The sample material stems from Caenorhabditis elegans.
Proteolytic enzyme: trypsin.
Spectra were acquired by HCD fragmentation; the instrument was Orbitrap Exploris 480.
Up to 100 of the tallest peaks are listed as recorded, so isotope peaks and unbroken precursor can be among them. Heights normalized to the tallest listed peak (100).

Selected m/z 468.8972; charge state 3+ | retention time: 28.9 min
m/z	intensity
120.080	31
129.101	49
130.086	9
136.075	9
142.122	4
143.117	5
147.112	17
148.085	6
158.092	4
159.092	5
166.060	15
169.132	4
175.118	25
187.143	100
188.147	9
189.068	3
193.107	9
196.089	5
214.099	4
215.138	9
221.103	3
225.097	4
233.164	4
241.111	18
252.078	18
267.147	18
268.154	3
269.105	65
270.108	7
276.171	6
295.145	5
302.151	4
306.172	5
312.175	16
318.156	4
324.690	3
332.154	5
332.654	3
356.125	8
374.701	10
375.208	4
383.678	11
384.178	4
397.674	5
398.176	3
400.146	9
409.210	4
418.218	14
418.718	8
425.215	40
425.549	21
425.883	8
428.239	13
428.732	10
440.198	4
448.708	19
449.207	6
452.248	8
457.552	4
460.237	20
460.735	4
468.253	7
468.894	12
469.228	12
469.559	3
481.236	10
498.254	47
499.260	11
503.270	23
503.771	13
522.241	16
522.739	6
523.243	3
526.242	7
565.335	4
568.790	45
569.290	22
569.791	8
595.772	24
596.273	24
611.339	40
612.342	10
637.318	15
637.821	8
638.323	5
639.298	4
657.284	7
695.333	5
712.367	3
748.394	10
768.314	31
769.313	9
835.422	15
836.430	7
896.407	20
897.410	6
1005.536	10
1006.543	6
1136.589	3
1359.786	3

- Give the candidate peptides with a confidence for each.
  MHMGISHLWHR, probability 99%

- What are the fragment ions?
  158.092 (y(1)-NH3), 159.092 (immonium W), 175.118 (y(1)), 241.111 (a(2)), 269.105 (b(2)), 270.108 (b(2) iso1), 295.145 (y(2)-NH3), 302.151 (int(MGI)), 306.172 (y(4) 2+), 312.175 (y(2)), 374.701 (y(5) 2+), 397.674 (b(7) 2+), 398.176 (b(7) 2+ iso1), 400.146 (b(3)), 409.210 (y(6)-H2O 2+), 418.218 (y(6) 2+), 418.718 (y(6) 2+ iso1), 425.215 (y(10) 3+), 425.549 (y(10) 3+ iso1), 425.883 (y(10) 3+ iso2), 468.894 (precursor 3+), 469.228 (precursor 3+ iso1), 469.559 (precursor 3+ iso2), 498.254 (y(3)), 499.260 (y(3) iso1), 503.270 (y(8) 2+), 503.771 (y(8) 2+ iso1), 568.790 (y(9) 2+), 569.290 (y(9) 2+ iso1), 569.791 (y(9) 2+ iso2), 611.339 (y(4)), 612.342 (y(4) iso1), 637.318 (y(10) 2+), 637.821 (y(10) 2+ iso1), 638.323 (y(10) 2+ iso2), 657.284 (b(6)), 748.394 (y(5)), 835.422 (y(6)), 836.430 (y(6) iso1), 1005.536 (y(8)), 1006.543 (y(8) iso1)